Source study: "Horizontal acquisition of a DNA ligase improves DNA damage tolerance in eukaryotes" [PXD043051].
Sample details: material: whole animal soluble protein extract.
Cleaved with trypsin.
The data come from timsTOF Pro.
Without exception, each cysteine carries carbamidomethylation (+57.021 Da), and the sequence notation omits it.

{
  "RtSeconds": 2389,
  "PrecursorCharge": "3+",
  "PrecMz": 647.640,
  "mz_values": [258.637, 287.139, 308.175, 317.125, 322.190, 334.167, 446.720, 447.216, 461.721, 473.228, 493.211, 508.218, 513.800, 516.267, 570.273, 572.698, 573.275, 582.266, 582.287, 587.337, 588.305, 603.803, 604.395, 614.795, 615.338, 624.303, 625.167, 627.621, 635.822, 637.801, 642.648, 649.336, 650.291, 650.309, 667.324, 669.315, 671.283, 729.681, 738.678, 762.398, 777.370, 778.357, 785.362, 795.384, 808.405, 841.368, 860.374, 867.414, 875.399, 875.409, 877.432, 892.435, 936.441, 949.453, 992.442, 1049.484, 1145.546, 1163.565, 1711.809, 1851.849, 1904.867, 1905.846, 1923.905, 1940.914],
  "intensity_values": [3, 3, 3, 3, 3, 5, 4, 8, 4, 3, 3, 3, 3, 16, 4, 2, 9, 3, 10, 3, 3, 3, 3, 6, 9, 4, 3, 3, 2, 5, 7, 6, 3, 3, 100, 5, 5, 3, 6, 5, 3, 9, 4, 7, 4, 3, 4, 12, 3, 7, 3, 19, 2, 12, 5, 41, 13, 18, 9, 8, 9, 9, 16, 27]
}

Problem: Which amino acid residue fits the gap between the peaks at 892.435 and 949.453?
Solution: Observed difference: 57.018. Matching residue: glycine (G). Residue mass: 57.021.

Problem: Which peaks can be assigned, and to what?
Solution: 570.273 is y4 | 667.324 is y5 +P | 334.167 is y5++ | 795.384 is y6 +Q | 892.435 is y7 +P | 446.720 is y7++ | 949.453 is y8 +G | 322.190 is b3 +AHL | 516.267 is b5 +GH | 258.637 is b5++ | 615.338 is b6 +V | 308.175 is b6++ | 762.398 is b7 +F | 877.432 is b8 +D | 992.442 is b9 +D | 1049.484 is b10 +G | 637.801 is b12++ +PQ | 650.291 is y5-NH3 | 777.370 is y6-H2O | 778.357 is y6-NH3 | 875.409 is y7-NH3 | 1851.849 is y16-H2O | 875.399 is b16-NH3++ | 1940.914 is precursor | 493.211 is int(PTYM)

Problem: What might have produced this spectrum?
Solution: AHLGHVFDDGPQPTYMR - 99%

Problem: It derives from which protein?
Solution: Peptide-methionine (R)-S-oxide reductase (B3G3X0), residues 218 to 234 (shared; other genes: 2).

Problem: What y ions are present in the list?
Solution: y4, y5, y6, y7 and y8.

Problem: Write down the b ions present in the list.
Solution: b3, b5, b6, b7, b8, b9, b10 and b12.